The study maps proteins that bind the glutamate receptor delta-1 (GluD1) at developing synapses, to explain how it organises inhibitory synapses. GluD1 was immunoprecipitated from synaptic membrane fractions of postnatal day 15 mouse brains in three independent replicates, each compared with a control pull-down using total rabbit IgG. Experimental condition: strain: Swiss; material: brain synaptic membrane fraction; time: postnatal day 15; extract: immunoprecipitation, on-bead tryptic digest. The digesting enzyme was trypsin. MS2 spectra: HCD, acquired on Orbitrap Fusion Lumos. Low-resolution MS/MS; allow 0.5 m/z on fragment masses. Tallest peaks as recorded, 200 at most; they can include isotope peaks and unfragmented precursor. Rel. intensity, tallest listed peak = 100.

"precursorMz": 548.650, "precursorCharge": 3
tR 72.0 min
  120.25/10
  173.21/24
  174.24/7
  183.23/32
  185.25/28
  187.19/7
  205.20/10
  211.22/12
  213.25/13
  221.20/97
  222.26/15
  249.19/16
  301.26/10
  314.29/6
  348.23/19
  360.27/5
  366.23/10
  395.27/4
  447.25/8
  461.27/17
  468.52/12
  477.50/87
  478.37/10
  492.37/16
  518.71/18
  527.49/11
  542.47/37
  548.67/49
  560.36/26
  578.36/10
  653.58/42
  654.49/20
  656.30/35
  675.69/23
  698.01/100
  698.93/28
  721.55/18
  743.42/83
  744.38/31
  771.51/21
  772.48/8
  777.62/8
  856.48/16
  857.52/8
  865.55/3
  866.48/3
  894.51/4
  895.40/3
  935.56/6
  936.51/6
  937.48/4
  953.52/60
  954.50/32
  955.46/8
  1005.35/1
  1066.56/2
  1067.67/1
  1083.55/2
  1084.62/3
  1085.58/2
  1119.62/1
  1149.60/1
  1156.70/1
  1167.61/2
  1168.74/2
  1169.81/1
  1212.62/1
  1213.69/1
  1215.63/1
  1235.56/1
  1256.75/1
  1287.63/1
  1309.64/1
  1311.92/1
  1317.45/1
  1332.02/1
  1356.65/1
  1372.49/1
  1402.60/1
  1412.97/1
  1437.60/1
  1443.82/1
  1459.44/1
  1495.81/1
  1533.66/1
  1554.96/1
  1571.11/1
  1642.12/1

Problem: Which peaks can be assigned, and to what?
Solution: 301.26 is y(3) +GPK | 542.47 is y(5) +QL | 656.30 is y(6) +N | 743.42 is y(7) +S | 856.48 is y(8) +I | 953.52 is y(9) +P | 477.50 is y(9)++ | 1167.61 is y(11) +TI | 213.25 is b(2) +VL | 314.29 is b(3) +T | 578.36 is b(5) +YT | 935.56 is y(9)-H2O | 936.51 is y(9)-NH3 | 468.52 is y(9)-H2O++ | 560.36 is b(5)-H2O | 1084.62 is b(10)-H2O | 185.25 is a(2) | 744.38 is y(7) isotope | 857.52 is y(8) isotope | 937.48 is y(9)-NH3 isotope | 954.50 is y(9) isotope | 1085.58 is b(10)-H2O isotope | 1168.74 is y(11) isotope

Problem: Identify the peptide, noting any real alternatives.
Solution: VLTYTIPISNQLGPK (99%)

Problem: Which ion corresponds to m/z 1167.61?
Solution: For m/z 1167.61, the assignment is y(11): the last 11 residues (TIPISNQLGPK), charge 1+.

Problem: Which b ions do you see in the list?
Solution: b2, b3 and b5.

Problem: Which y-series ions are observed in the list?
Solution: y3, y5, y6, y7, y8, y9 and y11.